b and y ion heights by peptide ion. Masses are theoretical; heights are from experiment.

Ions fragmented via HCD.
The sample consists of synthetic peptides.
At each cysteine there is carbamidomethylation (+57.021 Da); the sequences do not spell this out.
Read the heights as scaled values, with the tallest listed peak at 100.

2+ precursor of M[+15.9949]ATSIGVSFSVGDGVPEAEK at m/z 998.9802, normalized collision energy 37
147.11	5	y1
219.08	44	b2
276.16	5	y2
320.13	13	b3
347.19	19	y3
407.16	5	b4
476.24	6	y4
573.29	100	y5
577.27	1	b6
672.36	3	y6
729.38	11	y7
844.40	2	y8
901.43	11	y9
1000.49	3	y10
1087.53	4	y11
1234.59	2	y12
1321.63	4	y13
1477.72	3	y15

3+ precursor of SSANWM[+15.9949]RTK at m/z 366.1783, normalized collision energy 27
147.11	58	y1
175.07	33	b2
248.16	7	y2
369.19	53	y5²⁺
404.26	23	y3
426.21	63	y6²⁺
461.73	100	y7²⁺
505.25	93	y8²⁺
551.30	29	y4
737.38	39	y5
851.42	12	y6

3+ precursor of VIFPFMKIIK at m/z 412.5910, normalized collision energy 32
147.11	26	y1
213.16	13	b2
260.20	12	y2
373.28	9	y3
390.25	8	y6²⁺
438.77	100	y7²⁺
501.38	10	y4
512.31	13	y8²⁺
632.42	30	y5
779.48	41	y6
876.54	31	y7

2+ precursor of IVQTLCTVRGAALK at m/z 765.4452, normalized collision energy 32
147.11	100	y1
213.16	13	b2
260.20	46	y2
341.22	51	b3
442.27	10	b4
536.30	12	b9²⁺
659.37	84	y12²⁺
708.90	34	y13²⁺
815.51	13	y8
975.54	71	y9
1088.62	34	y10
1189.67	66	y11
1270.69	13	b12
1317.73	14	y12

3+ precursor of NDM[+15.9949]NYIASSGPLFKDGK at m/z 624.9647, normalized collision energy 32
147.11	73	y1
204.13	100	y2
230.08	35	b2
319.16	32	y3
377.11	34	b3
402.73	47	y7²⁺
431.25	34	y8²⁺
447.26	42	y4
474.76	22	y9²⁺
491.16	23	b4
518.28	53	y10²⁺
553.80	100	y11²⁺
594.32	76	y5
610.34	80	y12²⁺
654.22	55	b5
691.87	33	y13²⁺
707.41	23	y6
748.89	32	y14²⁺
767.30	11	b6
804.46	56	y7
861.48	66	y8
879.92	8	y16²⁺
948.51	51	y9
1035.55	64	y10
1106.58	87	y11
1219.67	25	y12

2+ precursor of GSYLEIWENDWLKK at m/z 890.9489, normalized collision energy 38
145.06	6	b2
147.11	23	y1
275.21	67	y2
308.12	100	b3
388.29	35	y3
421.21	31	b4
550.25	23	b5
559.79	5	y8²⁺
574.37	58	y4
663.33	4	b6
689.40	17	y5
803.44	30	y6
849.41	3	b7
932.48	32	y7
978.46	2	b8
1118.56	57	y8
1231.65	26	y9
1360.69	18	y10
1473.77	5	y11

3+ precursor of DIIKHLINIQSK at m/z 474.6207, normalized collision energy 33
147.11	8	y1
229.12	19	b2
234.14	25	y2
295.17	1	y5²⁺
304.18	6	b5²⁺
342.20	4	b3
351.71	1	y6²⁺
360.72	4	b6²⁺
362.20	16	y3
408.25	2	y7²⁺
417.27	2	b7²⁺
470.30	2	b4
474.29	5	b8²⁺
475.29	16	y4
476.78	60	y8²⁺
530.83	1	b9²⁺
540.83	20	y9²⁺
589.33	100	y5
597.37	30	y10²⁺
607.36	16	b5
653.91	1	y11²⁺
702.41	38	y6
720.44	27	b6
815.50	25	y7
833.52	3	b7
947.57	4	b8
952.56	21	y8
1060.65	1	b9
1080.65	1	y9

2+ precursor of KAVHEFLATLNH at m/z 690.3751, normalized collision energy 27
156.08	100	y1
200.14	3	b2
270.12	54	y2
299.21	19	b3
383.20	12	y3
413.23	1	b7²⁺
436.27	22	b4
448.75	2	b8²⁺
484.25	16	y4
499.28	8	b9²⁺
541.27	29	y9²⁺
555.29	19	y5
555.82	4	b10²⁺
565.31	20	b5
590.81	23	y10²⁺
612.84	6	b11²⁺
626.33	18	y11²⁺
668.37	16	y6
712.38	11	b6
815.44	21	y7
825.46	17	b7
896.50	20	b8
944.48	21	y8
997.55	13	b9
1081.54	22	y9
1110.63	20	b10
1180.61	4	y10
1224.67	31	b11
1251.65	2	y11

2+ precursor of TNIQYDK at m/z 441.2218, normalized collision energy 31
147.11	72	y1
216.10	100	b2
262.14	42	y2
329.18	22	b3
425.20	90	y3
553.26	59	y4
666.35	96	y5
780.39	32	y6

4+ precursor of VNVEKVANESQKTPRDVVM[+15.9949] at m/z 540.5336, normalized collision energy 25
166.05	50	y1
214.12	43	b2
265.12	4	y2
313.19	5	b3
335.20	1	b6²⁺
364.19	1	y3
366.69	1	y6²⁺
370.72	1	b7²⁺
417.21	2	y7²⁺
427.74	1	b8²⁺
442.23	1	b4
442.91	1	b12³⁺
473.90	1	y12³⁺
476.59	1	b13³⁺
481.26	1	y8²⁺
492.26	2	b9²⁺
497.58	1	y13³⁺
530.60	1	y14³⁺
535.78	1	b10²⁺
545.29	1	y9²⁺
570.32	1	b5
573.30	9	y15³⁺
588.81	7	y10²⁺
599.31	5	b16³⁺
599.81	1	b11²⁺
616.32	21	y16³⁺
632.34	13	b17³⁺
635.32	1	y5
649.34	100	y17³⁺
653.33	4	y11²⁺
663.85	2	b12²⁺
665.36	54	b18³⁺
669.39	2	b6
687.35	94	y18³⁺
710.35	6	y12²⁺
714.38	1	b13²⁺
732.37	7	y6
740.43	1	b7
745.87	6	y13²⁺
795.40	6	y14²⁺
833.42	3	y7
859.45	3	y15²⁺
898.47	1	b16²⁺
923.97	3	y16²⁺
948.00	3	b17²⁺
961.51	1	y8
983.52	1	b9
1198.61	1	b11

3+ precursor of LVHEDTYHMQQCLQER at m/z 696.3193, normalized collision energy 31
175.12	17	y1
213.16	8	b2
304.16	3	y2
350.22	24	b3
432.22	10	y3
479.26	4	b4
498.23	22	b8²⁺
545.30	9	y4
546.75	4	y8²⁺
615.28	25	y9²⁺
627.78	3	b10²⁺
691.81	3	b11²⁺
695.34	3	b6
696.81	10	y10²⁺
705.33	25	y5
747.33	13	y11²⁺
804.85	38	y12²⁺
833.39	43	y6
858.40	8	b7
869.37	91	y13²⁺
937.90	100	y14²⁺
961.45	56	y7
987.43	3	y15²⁺
995.46	4	b8
1092.49	46	y8
1229.55	11	y9

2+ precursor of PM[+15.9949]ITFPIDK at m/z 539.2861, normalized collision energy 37
147.11	48	y1
245.10	92	b2
262.14	72	y2
358.18	24	b3
375.22	9	y3
459.23	14	b4
472.28	100	y4
606.30	36	b5
619.34	25	y5
720.39	29	y6
833.48	34	y7
980.51	12	y8

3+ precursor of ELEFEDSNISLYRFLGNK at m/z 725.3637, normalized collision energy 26
147.11	2	y1
243.13	23	b2
261.16	2	y2
318.18	5	y3
367.72	1	y6²⁺
372.18	11	b3
431.26	1	y4
449.25	2	y7²⁺
505.79	3	y8²⁺
519.24	2	b4
549.31	13	y9²⁺
578.33	1	y5
605.85	6	y10²⁺
648.29	1	b5
662.87	10	y11²⁺
706.39	31	y12²⁺
734.43	2	y6
763.90	91	y13²⁺
828.42	100	y14²⁺
897.49	3	y7
901.96	99	y15²⁺
957.47	13	b16²⁺
966.48	64	y16²⁺
1010.58	1	y8
1023.02	1	y17²⁺
1097.61	6	y9
1210.69	1	y10
1324.74	1	y11
1411.77	1	y12
1526.80	1	y13